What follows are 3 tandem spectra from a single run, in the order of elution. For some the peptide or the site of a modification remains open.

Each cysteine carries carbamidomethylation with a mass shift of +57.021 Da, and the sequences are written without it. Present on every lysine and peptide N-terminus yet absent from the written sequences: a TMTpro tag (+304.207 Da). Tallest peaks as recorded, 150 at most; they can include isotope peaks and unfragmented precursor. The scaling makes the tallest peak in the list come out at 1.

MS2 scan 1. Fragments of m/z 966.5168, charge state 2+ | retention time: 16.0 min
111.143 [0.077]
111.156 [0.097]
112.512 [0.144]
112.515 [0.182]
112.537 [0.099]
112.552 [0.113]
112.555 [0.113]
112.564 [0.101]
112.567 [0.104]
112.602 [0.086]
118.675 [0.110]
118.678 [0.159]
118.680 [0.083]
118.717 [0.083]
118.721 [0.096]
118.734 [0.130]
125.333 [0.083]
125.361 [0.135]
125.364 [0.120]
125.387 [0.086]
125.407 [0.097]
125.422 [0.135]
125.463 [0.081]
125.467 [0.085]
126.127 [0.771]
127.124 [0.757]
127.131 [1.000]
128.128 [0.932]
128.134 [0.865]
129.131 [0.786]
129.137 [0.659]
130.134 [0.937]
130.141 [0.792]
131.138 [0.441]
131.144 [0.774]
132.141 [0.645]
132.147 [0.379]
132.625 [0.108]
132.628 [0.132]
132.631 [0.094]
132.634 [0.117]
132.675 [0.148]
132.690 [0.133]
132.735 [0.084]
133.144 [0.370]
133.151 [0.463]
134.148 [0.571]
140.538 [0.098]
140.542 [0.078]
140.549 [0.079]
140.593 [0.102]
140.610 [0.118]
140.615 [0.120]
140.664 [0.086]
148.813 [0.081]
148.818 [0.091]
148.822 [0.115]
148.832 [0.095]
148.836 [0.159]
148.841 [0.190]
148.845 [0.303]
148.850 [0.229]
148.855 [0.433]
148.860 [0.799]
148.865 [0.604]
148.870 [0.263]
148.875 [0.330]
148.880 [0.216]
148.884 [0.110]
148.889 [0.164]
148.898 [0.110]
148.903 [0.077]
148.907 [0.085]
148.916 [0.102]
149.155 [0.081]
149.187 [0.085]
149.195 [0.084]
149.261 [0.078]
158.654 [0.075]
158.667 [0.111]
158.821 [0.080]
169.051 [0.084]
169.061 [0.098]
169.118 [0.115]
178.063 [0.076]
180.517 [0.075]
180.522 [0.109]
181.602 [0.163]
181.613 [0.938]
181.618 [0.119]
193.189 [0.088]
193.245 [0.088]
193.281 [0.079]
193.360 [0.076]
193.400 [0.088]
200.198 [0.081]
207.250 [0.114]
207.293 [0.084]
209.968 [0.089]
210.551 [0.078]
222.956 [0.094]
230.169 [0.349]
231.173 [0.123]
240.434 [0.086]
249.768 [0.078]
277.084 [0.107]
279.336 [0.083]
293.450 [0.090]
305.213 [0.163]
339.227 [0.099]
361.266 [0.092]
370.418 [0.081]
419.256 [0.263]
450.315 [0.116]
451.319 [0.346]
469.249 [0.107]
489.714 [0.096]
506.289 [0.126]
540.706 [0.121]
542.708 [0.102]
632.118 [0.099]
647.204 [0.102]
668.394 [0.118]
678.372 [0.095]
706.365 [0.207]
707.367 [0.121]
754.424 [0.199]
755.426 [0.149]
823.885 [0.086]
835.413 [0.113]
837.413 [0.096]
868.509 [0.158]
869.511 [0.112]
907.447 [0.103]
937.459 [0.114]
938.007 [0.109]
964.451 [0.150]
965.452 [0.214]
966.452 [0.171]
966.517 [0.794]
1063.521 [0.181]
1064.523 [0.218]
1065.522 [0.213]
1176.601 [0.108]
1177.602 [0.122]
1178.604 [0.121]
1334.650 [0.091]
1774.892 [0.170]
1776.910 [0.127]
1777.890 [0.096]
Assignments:
- 451.319: y_1+ +K
- 754.424: y_4+ +SSE
- 419.256: b_1+ +N
- 506.289: b_2+ +S
- 706.365: b_4+ +AE
- 835.413: b_5+ +E
- 964.451: b_6+ +E
- 1063.521: b_7+ +V
- 1176.601: b_8+ +L
- 678.372: a_4+
- 305.213: whole tag
- 126.127: reporter
- 127.124: reporter
- 127.131: reporter
- 128.128: reporter
- 128.134: reporter
- 129.131: reporter
- 129.137: reporter
- 130.134: reporter
- 130.141: reporter
- 131.138: reporter
- 131.144: reporter
- 132.141: reporter
- 132.147: reporter
- 133.144: reporter
- 133.151: reporter
- 134.148: reporter
- 707.367: b_4+ M+1
- 755.426: y_4+ M+1
- 965.452: b_6+ M+1
- 966.452: b_6+ M+2
- 1064.523: b_7+ M+1
- 1065.522: b_7+ M+2
- 1177.602: b_8+ M+1
- 1178.604: b_8+ M+2
Putative peptide: NSAEEEVLSSEK selected as M+2
Match probability: 0.90
Competing matches: none in contention
Protein match: PHD finger protein 14 (PHF14, O94880) | Observed mass: 1931.019 Da (M+2 peak) | Order not fixed by the main ion series: A3-E4, S9-E11

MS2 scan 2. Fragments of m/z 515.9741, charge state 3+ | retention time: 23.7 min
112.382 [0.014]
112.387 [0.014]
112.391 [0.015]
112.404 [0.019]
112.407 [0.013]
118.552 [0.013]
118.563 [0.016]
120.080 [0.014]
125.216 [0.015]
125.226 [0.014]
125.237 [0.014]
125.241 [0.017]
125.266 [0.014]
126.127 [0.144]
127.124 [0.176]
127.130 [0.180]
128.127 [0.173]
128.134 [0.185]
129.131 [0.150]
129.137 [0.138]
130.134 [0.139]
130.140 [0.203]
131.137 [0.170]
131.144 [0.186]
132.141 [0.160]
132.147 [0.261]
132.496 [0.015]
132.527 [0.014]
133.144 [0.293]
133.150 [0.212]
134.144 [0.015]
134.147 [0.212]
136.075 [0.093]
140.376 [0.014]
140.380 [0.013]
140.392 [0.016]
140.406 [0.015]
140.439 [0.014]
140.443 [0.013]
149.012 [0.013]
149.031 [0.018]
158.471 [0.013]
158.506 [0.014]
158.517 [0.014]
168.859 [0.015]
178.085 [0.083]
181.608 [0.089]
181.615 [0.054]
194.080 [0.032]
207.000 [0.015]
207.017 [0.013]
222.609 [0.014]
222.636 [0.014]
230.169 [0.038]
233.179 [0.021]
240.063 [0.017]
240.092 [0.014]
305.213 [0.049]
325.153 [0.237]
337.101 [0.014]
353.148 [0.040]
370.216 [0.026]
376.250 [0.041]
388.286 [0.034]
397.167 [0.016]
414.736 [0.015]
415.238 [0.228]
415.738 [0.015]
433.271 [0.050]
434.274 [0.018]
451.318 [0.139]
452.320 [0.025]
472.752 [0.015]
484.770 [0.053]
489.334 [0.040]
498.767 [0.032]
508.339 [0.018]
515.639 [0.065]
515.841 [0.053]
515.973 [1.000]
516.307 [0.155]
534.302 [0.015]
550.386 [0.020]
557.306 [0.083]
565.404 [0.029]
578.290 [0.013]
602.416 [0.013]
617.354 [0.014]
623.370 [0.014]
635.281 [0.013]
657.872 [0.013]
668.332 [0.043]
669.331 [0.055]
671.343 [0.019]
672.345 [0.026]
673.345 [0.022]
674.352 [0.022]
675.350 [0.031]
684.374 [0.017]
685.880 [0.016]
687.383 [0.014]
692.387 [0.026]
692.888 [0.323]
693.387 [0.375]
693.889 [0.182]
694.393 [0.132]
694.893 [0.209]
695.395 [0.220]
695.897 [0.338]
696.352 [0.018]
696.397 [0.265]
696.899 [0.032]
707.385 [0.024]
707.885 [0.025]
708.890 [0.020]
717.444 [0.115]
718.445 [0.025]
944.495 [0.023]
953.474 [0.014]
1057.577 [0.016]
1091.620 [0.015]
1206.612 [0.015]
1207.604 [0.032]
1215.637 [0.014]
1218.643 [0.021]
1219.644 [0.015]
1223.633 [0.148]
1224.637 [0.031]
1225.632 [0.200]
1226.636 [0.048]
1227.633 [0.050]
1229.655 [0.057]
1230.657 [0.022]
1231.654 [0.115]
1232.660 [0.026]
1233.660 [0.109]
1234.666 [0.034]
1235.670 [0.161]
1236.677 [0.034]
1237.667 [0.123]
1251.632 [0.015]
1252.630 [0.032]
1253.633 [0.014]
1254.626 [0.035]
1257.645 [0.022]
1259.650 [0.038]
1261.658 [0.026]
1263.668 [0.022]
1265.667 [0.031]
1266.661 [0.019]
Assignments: no ion series assigned
Putative peptide: not identified
Observed mass: 1544.900 Da

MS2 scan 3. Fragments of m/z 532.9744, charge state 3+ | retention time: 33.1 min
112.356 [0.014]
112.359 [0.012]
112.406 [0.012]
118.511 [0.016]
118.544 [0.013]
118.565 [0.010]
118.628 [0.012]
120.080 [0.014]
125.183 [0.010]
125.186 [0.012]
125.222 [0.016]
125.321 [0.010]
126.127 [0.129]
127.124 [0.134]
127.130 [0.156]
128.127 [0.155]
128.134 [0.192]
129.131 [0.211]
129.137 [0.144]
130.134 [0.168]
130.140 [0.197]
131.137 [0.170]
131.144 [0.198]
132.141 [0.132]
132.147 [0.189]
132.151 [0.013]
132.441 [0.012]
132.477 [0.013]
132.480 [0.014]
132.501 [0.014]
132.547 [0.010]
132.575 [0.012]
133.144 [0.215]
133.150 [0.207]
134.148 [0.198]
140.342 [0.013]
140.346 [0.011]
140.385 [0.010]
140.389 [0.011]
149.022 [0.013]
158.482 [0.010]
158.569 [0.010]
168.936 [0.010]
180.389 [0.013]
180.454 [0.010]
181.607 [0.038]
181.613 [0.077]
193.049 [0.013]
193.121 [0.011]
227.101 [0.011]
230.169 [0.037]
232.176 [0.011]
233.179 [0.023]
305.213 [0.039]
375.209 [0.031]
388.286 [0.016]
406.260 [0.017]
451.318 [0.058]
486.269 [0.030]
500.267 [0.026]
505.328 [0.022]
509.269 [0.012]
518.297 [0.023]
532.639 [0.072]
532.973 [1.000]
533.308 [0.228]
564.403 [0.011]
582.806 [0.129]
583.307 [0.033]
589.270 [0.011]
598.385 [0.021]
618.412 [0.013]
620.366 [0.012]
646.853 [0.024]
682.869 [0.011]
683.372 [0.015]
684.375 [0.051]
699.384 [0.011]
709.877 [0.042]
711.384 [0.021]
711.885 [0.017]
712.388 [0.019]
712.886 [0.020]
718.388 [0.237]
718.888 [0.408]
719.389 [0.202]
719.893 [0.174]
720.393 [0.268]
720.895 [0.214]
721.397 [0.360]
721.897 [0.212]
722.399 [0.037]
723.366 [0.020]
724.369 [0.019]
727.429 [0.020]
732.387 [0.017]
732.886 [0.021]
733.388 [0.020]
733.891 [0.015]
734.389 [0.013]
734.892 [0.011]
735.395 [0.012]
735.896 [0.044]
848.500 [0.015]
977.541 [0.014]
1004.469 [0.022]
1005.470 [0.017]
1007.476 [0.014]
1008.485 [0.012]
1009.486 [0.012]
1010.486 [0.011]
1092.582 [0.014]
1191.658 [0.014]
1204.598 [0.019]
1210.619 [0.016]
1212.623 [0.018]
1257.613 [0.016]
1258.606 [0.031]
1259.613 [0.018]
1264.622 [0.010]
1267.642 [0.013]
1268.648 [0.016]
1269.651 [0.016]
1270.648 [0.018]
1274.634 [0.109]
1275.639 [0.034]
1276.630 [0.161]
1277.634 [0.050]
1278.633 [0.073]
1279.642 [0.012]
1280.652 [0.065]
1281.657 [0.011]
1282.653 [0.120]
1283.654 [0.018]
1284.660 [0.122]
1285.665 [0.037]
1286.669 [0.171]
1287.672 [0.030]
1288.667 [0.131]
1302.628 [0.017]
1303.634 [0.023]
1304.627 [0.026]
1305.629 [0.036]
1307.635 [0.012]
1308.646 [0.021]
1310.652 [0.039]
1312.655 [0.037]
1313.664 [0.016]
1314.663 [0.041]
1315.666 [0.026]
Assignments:
- 451.318: y_1+ +K
- 598.385: y_2+ +F
- 375.209: y_3++ +E(na)
- 1092.582: y_6+ +ITE
- 1191.658: y_7+ +V
- 406.260: b_1+ +T
- 505.328: b_2+ +V
- 618.412: b_3+ +I
- 848.500: b_5+ +TE
- 732.387: y_3-NH3+
- 532.973: p+++
- 120.080: imm(F)
- 305.213: whole tag
- 126.127: reporter
- 127.124: reporter
- 127.130: reporter
- 128.127: reporter
- 128.134: reporter
- 129.131: reporter
- 129.137: reporter
- 130.134: reporter
- 130.140: reporter
- 131.137: reporter
- 131.144: reporter
- 132.141: reporter
- 132.147: reporter
- 132.151: reporter
- 133.144: reporter
- 133.150: reporter
- 134.148: reporter
- 533.308: p+++ M+1
Putative peptide: TVITEEFK and a sodium ion in place of a proton (+21.982 Da), position not fixed by the fragments
Match probability: 0.40
Competing matches: none in contention
Observed mass: 1595.901 Da

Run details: Origin (species): Homo sapiens. Proteolysis: trypsin. Instrument used: Orbitrap Eclipse. Fragmentation used: HCD.